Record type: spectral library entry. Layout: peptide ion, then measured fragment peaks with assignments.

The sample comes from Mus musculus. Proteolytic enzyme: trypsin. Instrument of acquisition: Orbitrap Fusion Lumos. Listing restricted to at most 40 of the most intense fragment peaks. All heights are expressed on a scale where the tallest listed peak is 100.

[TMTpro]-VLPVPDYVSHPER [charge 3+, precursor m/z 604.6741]
110.07   31 = H immonium
120.08   30
136.08   23 = Y immonium
175.12   16 = y1
185.09   6 = int(PD-CO)
191.12   7
201.13   8
213.09   19 = int(PD)
219.11   7
229.12   42
230.17   11
300.16   23
305.22   17 = intact tag
334.14   8
376.29   10 = a1
384.19   8 = y3-NH3
388.29   12
401.22   17 = y3
404.28   45 = b1
418.30   7
451.32   26
490.80   10
491.85   9
494.31   8
516.37   7
517.37   100 = b2
538.28   7 = y4
569.90   13
625.31   22 = y5
634.42   14
683.96   7
685.50   7 = a4
713.49   16 = b4
724.38   9 = y6
828.58   6
887.44   19 = y7
984.67   7
1002.46   14 = y8
1099.52   26 = y9
1113.71   7
Assignment confidence: confident

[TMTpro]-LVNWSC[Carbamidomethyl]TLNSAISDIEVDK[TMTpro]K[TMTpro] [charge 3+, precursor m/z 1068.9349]
159.09   32 = W immonium
202.08   12 = int(NS)
230.17   55
233.18   10
305.22   45 = intact tag
388.29   16
390.31   36 = a1
409.25   18
418.30   93 = b1
442.32   20 = y2^2
451.32   37 = y1
452.77   18
517.37   67 = b2
528.80   11
537.80   13
548.37   10
549.37   11 = y4^2
631.41   100 = b3
670.43   15 = y6^2
727.50   13
728.51   25
775.46   10
789.50   25 = a4
817.49   52 = b4
844.55   10
883.63   42 = y2
886.51   12 = b5-H2O
904.53   37 = b5
942.61   10
973.55   11
998.65   28 = y3
1064.55   21 = b6
1097.74   16
1147.60   13 = b7-H2O
1165.61   27 = b7
1184.73   11
1226.76   19 = y5
1278.68   14 = b8
1339.86   10 = y6
1541.93   17
Assignment confidence: confident

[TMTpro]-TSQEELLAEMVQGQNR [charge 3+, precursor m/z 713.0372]
101.07   10 = Q immonium
102.06   32 = E immonium
104.05   6 = M immonium
110.07   38
120.08   19
136.08   7
175.12   20 = y1
185.13   6 = int(LA)
201.09   11 = int(AE)
230.17   7
241.08   9 = int(EE-H2O)
259.09   8 = int(EE)
272.14   7 = y2-NH3
289.16   7 = y2
305.22   7 = intact tag
327.72   10
356.23   15
375.70   17
406.26   14 = b1
418.30   11
440.23   19
451.32   9
474.24   28 = y4
475.25   7
493.30   18 = b2
496.77   9
517.37   14
585.28   11 = y5-NH3
602.30   25 = y5
621.35   37 = b3
701.37   28 = y6
750.40   44 = b4
832.41   22 = y7
851.45   8 = a5
879.44   100 = b5
961.46   20 = y8
992.53   41 = b6
1032.50   27 = y9
1145.57   8 = y10
1146.59   11
Assignment confidence: confident